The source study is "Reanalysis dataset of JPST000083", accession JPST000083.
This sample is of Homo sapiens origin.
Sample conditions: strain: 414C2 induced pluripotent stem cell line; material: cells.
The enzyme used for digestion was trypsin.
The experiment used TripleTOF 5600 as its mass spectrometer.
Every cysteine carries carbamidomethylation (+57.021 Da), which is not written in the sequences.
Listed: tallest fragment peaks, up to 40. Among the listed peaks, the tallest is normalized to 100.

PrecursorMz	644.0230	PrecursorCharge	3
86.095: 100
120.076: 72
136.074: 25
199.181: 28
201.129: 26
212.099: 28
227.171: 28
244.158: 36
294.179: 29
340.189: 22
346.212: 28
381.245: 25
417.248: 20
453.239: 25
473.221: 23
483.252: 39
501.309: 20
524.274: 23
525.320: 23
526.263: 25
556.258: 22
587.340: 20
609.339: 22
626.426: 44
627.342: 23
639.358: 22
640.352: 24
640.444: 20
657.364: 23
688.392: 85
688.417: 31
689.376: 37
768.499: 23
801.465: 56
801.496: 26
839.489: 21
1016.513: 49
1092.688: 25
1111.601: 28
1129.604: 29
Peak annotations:
- immonium L/I, 86.10
- y_8, 688.39
- b_10, 1016.51
- b_11, 1129.60
- y_7^2+, 294.18
- b_11-H2O, 1111.60
- y_4, 346.21
- y_9, 801.50
- b_5-H2O, 526.26
- b_6, 657.36
- b_3, 340.19
- b_6-H2O, 639.36
- y_7, 587.34
- y_5, 417.25
Sequences that fit:
1. EPLFGISTGNLITGLAAGAK: very likely, 90%
Mods: none | Formula: C87H144N22O27 | Calculated monoisotopic mass: 1929.0571 Da | Intensity explained: 40% | Bonds covered: 8 of 19 | From protein: Carbamoyl-phosphate synthase [ammonia], mitochondrial (CPS1, P31327) | Species: Homo sapiens | Neutral mass: 1929.047 Da | Order not shown by the fragments: E1-L3, F4-I6, S7-N10, G14-L15, A17-K20